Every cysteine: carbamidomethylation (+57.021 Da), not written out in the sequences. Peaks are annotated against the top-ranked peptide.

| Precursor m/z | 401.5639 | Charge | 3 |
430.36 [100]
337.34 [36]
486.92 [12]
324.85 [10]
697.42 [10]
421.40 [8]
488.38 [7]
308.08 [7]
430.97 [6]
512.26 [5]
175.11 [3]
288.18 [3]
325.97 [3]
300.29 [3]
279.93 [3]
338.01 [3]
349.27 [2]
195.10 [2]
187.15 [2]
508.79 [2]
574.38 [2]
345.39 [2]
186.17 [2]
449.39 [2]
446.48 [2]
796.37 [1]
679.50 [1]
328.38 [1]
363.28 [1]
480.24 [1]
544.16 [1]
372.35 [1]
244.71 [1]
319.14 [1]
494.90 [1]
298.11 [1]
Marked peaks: y1 +R = 175.11; y2 +L = 288.18; y3(2+) +T = 195.10; y4 +V = 488.38; y6(2+) +GK = 337.34; y8(2+) +GE = 430.36; y9(2+) +I = 486.92; y9(3+) = 324.85; y8-H2O(2+) = 421.40; b5-H2O = 512.26; b7-H2O = 697.42; b7-H2O(2+) = 349.27
Sequences that fit:
#1 ETIGEGKVTLR - very high
Modifications: none
Calculated mass: 1201.6667 Da
Precursor mass error: +2.7 ppm
Bond coverage: 7 of 10
Protein match: Myelin-oligodendrocyte glycoprotein (MOG, P55803)
Residues: 102-112
Species: Bos taurus
Neutral mass: 1201.670 Da
Residues the ladder does not order: E1-T2, G4-E5, G6-K7

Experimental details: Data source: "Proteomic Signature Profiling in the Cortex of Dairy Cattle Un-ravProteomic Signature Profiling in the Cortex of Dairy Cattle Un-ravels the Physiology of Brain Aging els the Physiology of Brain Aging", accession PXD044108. The sample was prepared from Bos taurus. Digestion: trypsin. How were the spectra acquired? On LTQ Orbitrap, using CID. Expect fragment mass errors of up to 0.5 m/z.